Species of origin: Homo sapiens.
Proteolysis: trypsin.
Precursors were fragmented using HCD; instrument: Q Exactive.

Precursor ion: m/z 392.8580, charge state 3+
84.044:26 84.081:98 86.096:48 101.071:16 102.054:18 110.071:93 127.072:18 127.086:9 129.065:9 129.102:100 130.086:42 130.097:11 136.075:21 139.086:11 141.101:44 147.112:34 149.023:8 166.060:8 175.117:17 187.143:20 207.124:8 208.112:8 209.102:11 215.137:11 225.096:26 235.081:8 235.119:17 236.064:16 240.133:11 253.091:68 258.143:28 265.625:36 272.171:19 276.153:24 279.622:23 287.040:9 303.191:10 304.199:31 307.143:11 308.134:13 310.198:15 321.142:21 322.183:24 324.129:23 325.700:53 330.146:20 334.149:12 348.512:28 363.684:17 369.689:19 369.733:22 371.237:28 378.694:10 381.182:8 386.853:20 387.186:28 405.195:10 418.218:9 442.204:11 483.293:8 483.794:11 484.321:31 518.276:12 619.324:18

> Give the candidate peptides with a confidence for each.
DHAPHTLEEK, 99%

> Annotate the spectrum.
imm(E-H2O) at 84.044; imm(K-NH3) at 84.081; imm(L/I) at 86.096; imm(E) at 102.054; imm(H) at 110.071; y1-H2O at 129.102; y1-NH3 at 130.086; y1 at 147.112; a2 at 225.096; b2-H2O at 235.081; b2 at 253.091; y2-H2O at 258.143; y2 at 276.153; b5++ at 279.622; b6-H2O++ at 321.142; b3 at 324.129; b6++ at 330.146; y6-H2O++ at 369.689; y6++ at 378.694; precursor-H2O+++ at 386.853; y3-H2O at 387.186; y3 at 405.195; y7-H2O++ at 418.218; b8-H2O++ at 442.204; y4 at 518.276; y5 at 619.324